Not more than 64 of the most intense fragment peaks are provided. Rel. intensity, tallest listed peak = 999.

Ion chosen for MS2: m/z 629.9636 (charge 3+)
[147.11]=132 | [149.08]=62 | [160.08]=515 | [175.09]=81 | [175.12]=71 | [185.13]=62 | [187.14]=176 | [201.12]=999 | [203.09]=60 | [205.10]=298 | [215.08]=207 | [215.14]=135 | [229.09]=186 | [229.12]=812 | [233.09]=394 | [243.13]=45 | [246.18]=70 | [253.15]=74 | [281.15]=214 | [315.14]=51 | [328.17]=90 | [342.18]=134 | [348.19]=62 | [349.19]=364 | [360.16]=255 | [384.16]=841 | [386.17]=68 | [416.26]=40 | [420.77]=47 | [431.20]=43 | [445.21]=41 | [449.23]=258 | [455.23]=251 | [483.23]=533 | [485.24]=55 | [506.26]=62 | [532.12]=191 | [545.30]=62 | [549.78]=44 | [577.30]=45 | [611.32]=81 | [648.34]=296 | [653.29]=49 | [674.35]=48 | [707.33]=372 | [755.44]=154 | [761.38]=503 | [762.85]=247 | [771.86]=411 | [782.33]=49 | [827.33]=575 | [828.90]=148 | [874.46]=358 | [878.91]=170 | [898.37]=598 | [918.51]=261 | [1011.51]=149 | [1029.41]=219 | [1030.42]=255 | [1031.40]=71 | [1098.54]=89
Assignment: MTIEGEESHLSEEQLR
Conf.: high
Molecular formula: C77H126N22O31S
Theoretical neutral mass: 1886.8680 Da
Bond coverage: 12 of 15
Protein: RNA-binding protein MRN1 (MRN1, Q08925)
Protein positions: 299-314
Precursor neutral mass: 1886.869 Da
Residues the ladder does not order: G5-E7, Q14-L15
Annotation:
[147.11]=132 ? | [149.08]=62 ? | [160.08]=515 ? | [175.09]=81 ? | [175.12]=71 y1 | [185.13]=62 ? | [187.14]=176 ? | [201.12]=999 ? | [203.09]=60 ? | [205.10]=298 a2 | [215.08]=207 b2-H2O | [215.14]=135 ? | [229.09]=186 ? | [229.12]=812 ? | [233.09]=394 b2 | [243.13]=45 ? | [246.18]=70 ? | [253.15]=74 ? | [281.15]=214 ? | [315.14]=51 ? | [328.17]=90 b3-H2O | [342.18]=134 ? | [348.19]=62 ? | [349.19]=364 ? | [360.16]=255 ? | [384.16]=841 ? | [386.17]=68 ? | [416.26]=40 y3 | [420.77]=47 ? | [431.20]=43 ? | [445.21]=41 ? | [449.23]=258 ? | [455.23]=251 ? | [483.23]=533 ? | [485.24]=55 ? | [506.26]=62 y8²⁺ | [532.12]=191 ? | [545.30]=62 y4 | [549.78]=44 y9²⁺ | [577.30]=45 ? | [611.32]=81 ? | [648.34]=296 ? | [653.29]=49 ? | [674.35]=48 y5 | [707.33]=372 y12²⁺ | [755.44]=154 ? | [761.38]=503 y6 | [762.85]=247 y13-H2O²⁺ | [771.86]=411 y13²⁺ | [782.33]=49 ? | [827.33]=575 ? | [828.90]=148 ? | [874.46]=358 y7 | [878.91]=170 y15²⁺ | [898.37]=598 ? | [918.51]=261 ? | [1011.51]=149 y8 | [1029.41]=219 ? | [1030.42]=255 ? | [1031.40]=71 ? | [1098.54]=89 y9

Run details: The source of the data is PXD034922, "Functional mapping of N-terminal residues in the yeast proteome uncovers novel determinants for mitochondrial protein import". Source organism: Saccharomyces cerevisiae. Sample details: strain: BY4741; material: cells; genotype: NAT3-protein A tagged; treatment: bait Nat3p (NatB); extract: IgG affinity purification of translating ribosomes (sel-TRAP). Digest: trypsin. Instrument = Q Exactive; fragmentation = HCD.